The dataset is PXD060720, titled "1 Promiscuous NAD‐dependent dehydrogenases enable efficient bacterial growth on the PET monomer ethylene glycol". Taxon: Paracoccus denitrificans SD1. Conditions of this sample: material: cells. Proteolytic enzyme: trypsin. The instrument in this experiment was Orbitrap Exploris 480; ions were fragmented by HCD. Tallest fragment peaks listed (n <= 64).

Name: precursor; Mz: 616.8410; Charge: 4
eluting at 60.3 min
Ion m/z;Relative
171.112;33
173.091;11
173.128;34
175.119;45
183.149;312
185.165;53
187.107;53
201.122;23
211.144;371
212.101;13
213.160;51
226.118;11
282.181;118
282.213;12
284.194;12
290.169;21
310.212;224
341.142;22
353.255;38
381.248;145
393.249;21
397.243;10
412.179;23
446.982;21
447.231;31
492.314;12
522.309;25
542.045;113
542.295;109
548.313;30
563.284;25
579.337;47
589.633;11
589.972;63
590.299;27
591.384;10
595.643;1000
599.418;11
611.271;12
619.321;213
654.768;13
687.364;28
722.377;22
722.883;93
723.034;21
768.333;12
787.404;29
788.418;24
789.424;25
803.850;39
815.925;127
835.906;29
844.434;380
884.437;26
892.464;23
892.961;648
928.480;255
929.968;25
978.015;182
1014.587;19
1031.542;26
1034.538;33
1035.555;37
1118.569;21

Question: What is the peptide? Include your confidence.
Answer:
1. VSLPLVAPGGEAVRPEGAGQGPHLR: high, 99%

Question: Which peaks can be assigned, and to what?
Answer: 175.119 (y1); 522.309 (y4); 579.337 (y5); 290.169 (y5++); 892.464 (y9); 1118.569 (y11); 687.364 (y13++); 722.883 (y14++); 787.404 (y15++); 815.925 (y16++); 844.434 (y17++); 563.284 (y17+++); 892.961 (y18++); 595.643 (y18+++); 928.480 (y19++); 619.321 (y19+++); 978.015 (y20++); 1034.538 (y21++); 722.377 (y22+++); 542.045 (y22++++); 187.107 (b2); 397.243 (b4); 835.906 (y17-NH3++); 884.437 (y18-NH3++); 282.181 (b3-H2O); 492.314 (b5-H2O); 591.384 (b6-H2O); 171.112 (int(VA)); 173.128 (int(SL-CO)); 183.149 (int(LP-CO)); 185.165 (int(LV-CO)); 201.122 (int(SL)); 211.144 (int(LP)); 212.101 (int(PGG)); 213.160 (int(LV)); 226.118 (int(APG)); 284.194 (int(LVA)); 310.212 (int(PLV)); 341.142 (int(PGGE)); 381.248 (int(PLVA)); 412.179 (int(PGGEA)); 542.295 (y22++++ isotope)